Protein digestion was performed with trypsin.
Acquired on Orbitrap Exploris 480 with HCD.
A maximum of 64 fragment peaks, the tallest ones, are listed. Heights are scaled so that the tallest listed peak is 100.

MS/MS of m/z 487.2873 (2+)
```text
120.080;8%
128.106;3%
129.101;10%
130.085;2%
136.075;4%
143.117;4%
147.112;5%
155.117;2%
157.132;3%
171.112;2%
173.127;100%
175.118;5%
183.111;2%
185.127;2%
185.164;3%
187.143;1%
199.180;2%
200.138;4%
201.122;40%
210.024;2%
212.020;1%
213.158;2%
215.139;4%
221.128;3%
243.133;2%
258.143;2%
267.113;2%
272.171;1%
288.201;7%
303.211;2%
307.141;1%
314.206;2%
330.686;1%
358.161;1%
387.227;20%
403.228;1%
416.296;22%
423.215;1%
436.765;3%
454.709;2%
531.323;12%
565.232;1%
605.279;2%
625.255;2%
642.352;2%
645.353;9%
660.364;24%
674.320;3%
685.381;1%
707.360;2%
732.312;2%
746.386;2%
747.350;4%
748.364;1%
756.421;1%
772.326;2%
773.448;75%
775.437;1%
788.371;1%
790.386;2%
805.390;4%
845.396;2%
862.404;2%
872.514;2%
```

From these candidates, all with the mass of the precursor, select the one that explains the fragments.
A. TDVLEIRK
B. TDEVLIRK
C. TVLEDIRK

C. b and y ion matches: 5 for A, 5 for B and 12 for C.

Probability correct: 99%
Identified fragments: 147.112 [y1], 303.211 [y2], 416.296 [y3], 531.323 [y4], 660.364 [y5], 330.686 [y5²⁺], 773.448 [y6], 387.227 [y6²⁺], 872.514 [y7], 436.765 [y7²⁺], 201.122 [b2], 314.206 [b3], 129.101 [y1-H2O], 130.085 [y1-NH3], 642.352 [y5-H2O], 756.421 [y6-NH3], 183.111 [b2-H2O], 173.127 [a2], 185.164 [int. VL-CO], 213.158 [int. VL], 215.139 [int. LE-CO], 243.133 [int. LE], 358.161 [int. LED]